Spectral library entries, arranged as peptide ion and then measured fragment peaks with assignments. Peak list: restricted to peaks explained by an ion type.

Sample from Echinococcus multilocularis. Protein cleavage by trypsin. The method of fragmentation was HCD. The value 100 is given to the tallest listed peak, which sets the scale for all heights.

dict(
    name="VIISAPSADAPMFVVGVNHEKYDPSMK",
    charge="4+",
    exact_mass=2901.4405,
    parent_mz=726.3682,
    peakList=[(213.160,52,"b2"),(238.118,11,"internal SAP-18"),(256.129,7,"internal SAP"),(278.153,12,"y2"),(300.138,30,"internal APM"),(326.243,6,"b3"),(365.186,8,"y3"),(371.157,32,"internal PSAD"),(376.167,16,"internal PMF"),(442.194,19,"internal PSADA"),(444.227,8,"y4-18"),(462.238,100,"y4"),(466.303,7,"b5-18"),(475.234,9,"internal PMFV"),(702.829,13,"y12^2+"),(752.367,16,"y13^2+"),(801.895,11,"y14^2+"),(868.412,7,"y7"),(875.437,8,"y15^2+"),(875.932,11,"y15^2+ 13C"),(989.479,19,"y17^2+"),(1024.997,9,"y18^2+"),(1118.032,5,"y20^2+"),(1161.543,9,"y21^2+"),(1248.547,8,"y10"),(1404.636,13,"y12")]
)
Estimated confidence: 0.99